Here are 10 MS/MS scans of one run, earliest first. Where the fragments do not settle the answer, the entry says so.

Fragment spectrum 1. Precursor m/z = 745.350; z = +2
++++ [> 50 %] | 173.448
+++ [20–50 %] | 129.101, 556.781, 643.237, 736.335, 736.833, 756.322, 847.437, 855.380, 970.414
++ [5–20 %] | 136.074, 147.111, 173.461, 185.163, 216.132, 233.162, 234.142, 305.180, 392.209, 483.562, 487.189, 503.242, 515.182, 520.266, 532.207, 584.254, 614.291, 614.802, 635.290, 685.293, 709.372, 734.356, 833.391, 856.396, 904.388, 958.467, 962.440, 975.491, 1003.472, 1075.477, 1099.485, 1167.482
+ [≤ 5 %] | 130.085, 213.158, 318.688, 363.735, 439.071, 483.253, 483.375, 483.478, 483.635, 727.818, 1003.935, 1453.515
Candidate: [Formyl]-AYDHQLVDQSASK
Conf.: 85%
Competing matches: none in contention
Explained peaks: precursor-NH3²⁺ 736.833, b5 643.237, precursor-H2O²⁺ 736.335, y10²⁺ 556.781, y8 847.437, b6 756.322, b7 855.380, b8 970.414, y1-H2O 129.101, y7 734.356, y6 635.290, y9 975.491, b4 515.182, y2 234.142, y5 520.266, Imm-Y 136.074, y9-NH3 958.467, y1 147.111, y4 392.209, y3 305.180, y5-NH3 503.242, a4 487.189, b10-H2O²⁺ 584.254, y11²⁺ 614.291, b10-H2O 1167.482, y2-H2O 216.132, internal-LV-CO 185.163, y1-NH3 130.085, internal-LV 213.158

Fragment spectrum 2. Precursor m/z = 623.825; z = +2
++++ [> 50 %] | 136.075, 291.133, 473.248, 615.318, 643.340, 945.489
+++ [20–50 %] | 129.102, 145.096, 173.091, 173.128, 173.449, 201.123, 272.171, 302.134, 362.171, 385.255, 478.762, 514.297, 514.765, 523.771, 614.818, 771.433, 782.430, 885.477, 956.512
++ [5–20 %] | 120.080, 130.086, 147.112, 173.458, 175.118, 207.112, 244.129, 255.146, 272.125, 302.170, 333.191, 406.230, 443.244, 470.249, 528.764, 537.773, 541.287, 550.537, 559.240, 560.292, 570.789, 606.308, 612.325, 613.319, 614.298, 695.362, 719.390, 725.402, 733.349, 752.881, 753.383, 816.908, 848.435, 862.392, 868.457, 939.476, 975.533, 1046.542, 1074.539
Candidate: [Formyl]-VYANKEELPR
Conf.: 85%
Competing matches: none in contention
Explained peaks: Imm-Y 136.075, y5 643.340, b2 291.133, y7 885.477, precursor-H2O²⁺ 614.818, y6 771.433, y2 272.171, y8 956.512, y8²⁺ 478.762, y4 514.297, y3 385.255, b3 362.171, y9²⁺ 560.292, y8-NH3²⁺ 470.249, y1 175.118, y7²⁺ 443.244, b7 862.392, y7-NH3 868.457, b6 733.349, y2-NH3 255.146

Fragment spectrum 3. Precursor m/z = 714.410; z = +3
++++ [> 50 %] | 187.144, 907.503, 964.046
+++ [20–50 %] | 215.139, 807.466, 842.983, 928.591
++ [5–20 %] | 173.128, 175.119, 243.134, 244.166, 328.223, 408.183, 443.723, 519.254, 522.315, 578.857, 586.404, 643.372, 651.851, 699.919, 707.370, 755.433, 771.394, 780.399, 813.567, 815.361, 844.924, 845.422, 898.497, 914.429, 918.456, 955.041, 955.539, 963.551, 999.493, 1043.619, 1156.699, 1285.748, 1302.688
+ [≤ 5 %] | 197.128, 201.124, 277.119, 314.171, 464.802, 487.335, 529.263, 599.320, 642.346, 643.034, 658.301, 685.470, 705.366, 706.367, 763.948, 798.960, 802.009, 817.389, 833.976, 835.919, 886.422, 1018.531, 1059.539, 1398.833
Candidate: TIIEASQLELN[Deamidated]DKVVAIKR
Conf.: 99%
Competing matches: none in contention
Explained peaks: y17²⁺ 964.046, a2 187.144, y16²⁺ 907.503, y15²⁺ 842.983, b2 215.139, y14²⁺ 807.466, y8 928.591, y9 1043.619, y10 1156.699, internal-IE 243.134, y17-NH3²⁺ 955.539, y11²⁺ 643.372, y16-H2O²⁺ 898.497, b3 328.223, y12²⁺ 699.919, y9²⁺ 522.315, y11 1285.748, y17-H2O²⁺ 955.041, y7 813.567, y1 175.119, y13-NH3²⁺ 755.433, y5 586.404, y10²⁺ 578.857, y8²⁺ 464.802, y13²⁺ 763.948, internal-IEA 314.171, y4 487.335, y17³⁺ 643.034, y15-H2O²⁺ 833.976, b2-H2O 197.128, y6 685.470, y12 1398.833

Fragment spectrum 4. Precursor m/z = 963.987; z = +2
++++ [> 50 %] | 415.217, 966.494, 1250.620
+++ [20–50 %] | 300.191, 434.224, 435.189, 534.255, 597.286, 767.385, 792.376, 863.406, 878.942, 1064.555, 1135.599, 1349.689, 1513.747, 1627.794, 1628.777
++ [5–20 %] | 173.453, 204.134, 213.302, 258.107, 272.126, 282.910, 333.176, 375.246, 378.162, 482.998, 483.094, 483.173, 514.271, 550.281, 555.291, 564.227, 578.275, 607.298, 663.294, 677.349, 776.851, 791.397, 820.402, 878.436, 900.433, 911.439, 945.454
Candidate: IK[Carboxymethyl]DYVDAVPTAVYTEGK
Conf.: 65%
Competing matches: none in contention
Explained peaks: y12 1250.620, b3 415.217, y5 597.286, y10 1064.555, y13 1349.689, y15 1627.794, y11 1135.599, b2 300.191, b6 792.376, y4 434.224, y7 767.385, b7 863.406, internal-DYV 378.162, b5 677.349, y2 204.134, b8-NH3 945.454, b4 578.275, y3 333.176

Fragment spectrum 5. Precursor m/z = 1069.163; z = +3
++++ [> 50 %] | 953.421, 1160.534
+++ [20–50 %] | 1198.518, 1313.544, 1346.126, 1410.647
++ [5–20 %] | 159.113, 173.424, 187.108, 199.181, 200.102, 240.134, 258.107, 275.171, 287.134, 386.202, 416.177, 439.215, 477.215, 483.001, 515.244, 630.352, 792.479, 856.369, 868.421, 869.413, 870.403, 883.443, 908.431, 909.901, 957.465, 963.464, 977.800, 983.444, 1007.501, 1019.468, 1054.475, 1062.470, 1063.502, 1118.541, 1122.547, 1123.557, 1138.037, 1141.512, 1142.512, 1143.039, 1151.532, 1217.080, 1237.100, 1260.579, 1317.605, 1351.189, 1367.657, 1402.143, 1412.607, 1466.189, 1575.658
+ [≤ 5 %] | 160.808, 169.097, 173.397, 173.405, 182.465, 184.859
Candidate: VSAQEGNSLPVSAFKDYVDGSTPSGSS[Formyl]AYEK
Conf.: 30%
Competing matches: VSAQEGNSLPVSAFKDYVDGSTPSGS[Formyl]SAYEK, 30%; VSAQEGNSLPVSAFKDYVDGSTPS[Formyl]GSSAYEK, 30%
Too few site-determining ions to place the modification firmly.
Explained peaks, assuming the first: y22²⁺ 1160.534, y9 953.421, y12 1198.518, y26²⁺ 1346.126, y27²⁺ 1410.647, y13 1313.544, y24²⁺ 1260.579, y20²⁺ 1062.470, y10 1054.475, y22-H2O²⁺ 1151.532, y23²⁺ 1217.080, y17²⁺ 909.901, y25²⁺ 1317.605, y14 1412.607, b4 386.202, b9-NH3 869.413, b9-H2O 868.421, internal-SAQE 416.177, b3-H2O 240.134, y9²⁺ 477.215, y18²⁺ 983.444, y11 13C 1142.512, b5 515.244, y3 439.215, internal-QE 258.107, y11 1141.512, b2 187.108, internal-SAQ 287.134, internal-AQ 200.102, y27-NH3²⁺ 1402.143, b22-NH3²⁺ 1118.541, precursor-NH3³⁺ 1063.502, y15 1575.658, y8 856.369, a2 159.113, b2-H2O 169.097

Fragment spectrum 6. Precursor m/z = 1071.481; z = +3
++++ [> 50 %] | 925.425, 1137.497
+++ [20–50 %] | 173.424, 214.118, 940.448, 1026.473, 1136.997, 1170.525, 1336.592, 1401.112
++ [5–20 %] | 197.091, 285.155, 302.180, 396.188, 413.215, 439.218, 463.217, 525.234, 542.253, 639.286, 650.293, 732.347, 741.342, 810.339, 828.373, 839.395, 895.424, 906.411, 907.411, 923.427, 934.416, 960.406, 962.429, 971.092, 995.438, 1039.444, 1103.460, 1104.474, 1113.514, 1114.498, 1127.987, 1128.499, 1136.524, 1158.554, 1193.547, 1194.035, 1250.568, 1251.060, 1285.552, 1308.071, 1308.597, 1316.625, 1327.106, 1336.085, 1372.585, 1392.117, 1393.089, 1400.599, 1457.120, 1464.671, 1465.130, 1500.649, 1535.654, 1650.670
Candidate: none found

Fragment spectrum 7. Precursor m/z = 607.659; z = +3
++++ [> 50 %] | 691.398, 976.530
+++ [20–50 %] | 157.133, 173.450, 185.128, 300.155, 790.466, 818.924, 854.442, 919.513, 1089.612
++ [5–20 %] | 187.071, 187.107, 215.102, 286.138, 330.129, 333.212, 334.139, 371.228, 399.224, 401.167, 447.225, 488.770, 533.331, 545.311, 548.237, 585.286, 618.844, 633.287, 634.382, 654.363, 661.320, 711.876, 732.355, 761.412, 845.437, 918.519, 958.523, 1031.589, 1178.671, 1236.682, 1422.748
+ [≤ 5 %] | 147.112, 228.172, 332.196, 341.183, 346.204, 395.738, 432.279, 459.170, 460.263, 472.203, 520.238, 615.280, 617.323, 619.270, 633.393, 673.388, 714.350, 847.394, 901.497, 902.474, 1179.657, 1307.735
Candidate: LADVDAFLGEVGTTVK[Carboxymethyl]K
Conf.: 65%
Competing matches: LADVDAFLGEVGTTVKK[Carboxymethyl], 5%
Too few site-determining ions to place the modification firmly.
Explained peaks, assuming the first: y9 976.530, y6 691.398, a2 157.133, y10 1089.612, y15²⁺ 818.924, b3 300.155, y7 790.466, b2 185.128, y16²⁺ 854.442, y8 919.513, internal-ADVD 401.167, internal-DV-CO 187.107, y13²⁺ 711.876, b7 732.355, y11 1236.682, internal-DAF 334.139, internal-DVD 330.129, y2 333.212, y14²⁺ 761.412, y5 634.382, y10²⁺ 545.311, internal-DV 215.102, internal-AD 187.071, internal-DAFL 447.225, a4 371.228, y4 533.331, y9-H2O 958.523, y12²⁺ 654.363, internal-ADV 286.138, b6 585.286, y13 1422.748, b8 845.437, y9²⁺ 488.770, y11²⁺ 618.844, b4 399.224, y6-H2O 673.388, y3 432.279, y7²⁺ 395.738, y1 147.112, internal-AFL 332.196, y6²⁺ 346.204, b7-H2O 714.350, y8-H2O 901.497, y8²⁺ 460.263

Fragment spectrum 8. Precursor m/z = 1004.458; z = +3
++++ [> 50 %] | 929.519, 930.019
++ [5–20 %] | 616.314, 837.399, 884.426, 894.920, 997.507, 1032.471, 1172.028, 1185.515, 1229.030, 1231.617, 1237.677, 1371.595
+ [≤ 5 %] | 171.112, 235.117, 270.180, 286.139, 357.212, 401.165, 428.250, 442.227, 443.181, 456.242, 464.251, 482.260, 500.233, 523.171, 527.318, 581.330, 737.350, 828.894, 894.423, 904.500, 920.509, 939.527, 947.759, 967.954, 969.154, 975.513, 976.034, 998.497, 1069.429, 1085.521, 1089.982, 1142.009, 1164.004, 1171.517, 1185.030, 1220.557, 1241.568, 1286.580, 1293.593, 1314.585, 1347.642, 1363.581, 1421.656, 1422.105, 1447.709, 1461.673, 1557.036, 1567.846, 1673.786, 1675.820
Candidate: GIVN[Deamidated]GIDYDEFNPETDPHIFQNYNAK
Conf.: 90%
Competing matches: none in contention
Explained peaks: y10 1231.617, y10²⁺ 616.314, y14²⁺ 837.399, y20²⁺ 1229.030, y7 884.426, y15²⁺ 13C 894.920, y19²⁺ 13C 1172.028, y17²⁺ 1032.471, y23²⁺ 1371.595, y8 997.507, y18²⁺ 1089.982, y24³⁺ 947.759, b2 171.112, y14 1673.786, y19²⁺ 1171.517, internal-N[Deamidated]GID 401.165, y16²⁺ 967.954, y15²⁺ 894.423, internal-N[Deamidated]GI 286.139, b3 270.180, y6 737.350, b5 442.227

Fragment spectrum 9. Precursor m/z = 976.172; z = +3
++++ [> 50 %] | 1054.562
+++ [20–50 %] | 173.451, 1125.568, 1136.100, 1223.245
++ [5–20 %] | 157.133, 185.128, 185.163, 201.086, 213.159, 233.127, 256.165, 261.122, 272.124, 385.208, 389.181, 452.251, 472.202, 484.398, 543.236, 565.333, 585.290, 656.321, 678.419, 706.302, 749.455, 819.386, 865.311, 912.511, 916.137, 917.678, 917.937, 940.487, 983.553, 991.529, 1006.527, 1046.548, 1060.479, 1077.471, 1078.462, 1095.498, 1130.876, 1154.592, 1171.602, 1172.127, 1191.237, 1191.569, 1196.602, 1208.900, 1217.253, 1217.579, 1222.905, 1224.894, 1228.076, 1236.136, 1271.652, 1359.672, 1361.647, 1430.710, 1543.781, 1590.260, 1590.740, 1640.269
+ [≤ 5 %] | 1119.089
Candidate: AIAEAEAYPGPSLIIAYAPC[+58.0055]INHGIK[+58.0055]K
Conf.: 35%
Competing matches: none in contention
Explained peaks: y19²⁺ 1054.562, y9 1125.568, y20²⁺ 1136.100, internal-AYPG 389.181, y12 1430.710, internal-PGPSLI 565.333, y10 1196.602, y11 1359.672, y13 1543.781, internal-AEA 272.124, b8 819.386, b7 656.321, b4 385.208, b6 585.290, y21²⁺ 1171.602, internal-PGPSL 452.251, y23²⁺ 1271.652, b3 256.165, b2 185.128, a2 157.133, y22²⁺ 1236.136

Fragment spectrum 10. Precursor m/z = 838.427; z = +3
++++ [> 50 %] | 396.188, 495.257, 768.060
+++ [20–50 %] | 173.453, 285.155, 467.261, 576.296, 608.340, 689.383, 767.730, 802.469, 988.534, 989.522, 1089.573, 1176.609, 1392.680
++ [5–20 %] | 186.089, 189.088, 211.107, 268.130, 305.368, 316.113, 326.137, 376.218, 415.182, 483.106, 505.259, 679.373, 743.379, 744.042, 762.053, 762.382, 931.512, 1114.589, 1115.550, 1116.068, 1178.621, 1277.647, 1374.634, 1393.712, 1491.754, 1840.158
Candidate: LN[Ammonia-loss]GQVLAEDVVDTSTGEILAEAGTK
Conf.: 70%
Competing matches: none in contention
Explained peaks: b5 495.257, b4 396.188, y10 988.534, b6 608.340, a5 467.261, y11 1089.573, y7 689.383, y6 576.296, y8 802.469, internal-GQV 285.155, y12 1176.609, y14 1392.680, b3 268.130, y5 505.259, y4 376.218, internal-AEDV 415.182, b7 679.373, y15 1491.754, internal-AED 316.113, y13 1277.647, b2 211.107, y9 931.512, internal-TS 189.088

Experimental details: Conditions of this sample: material: cell lysate; treatment: vehicle (DMSO); time: 4 h. The digesting enzyme was trypsin. Acquisition was done on Orbitrap Fusion.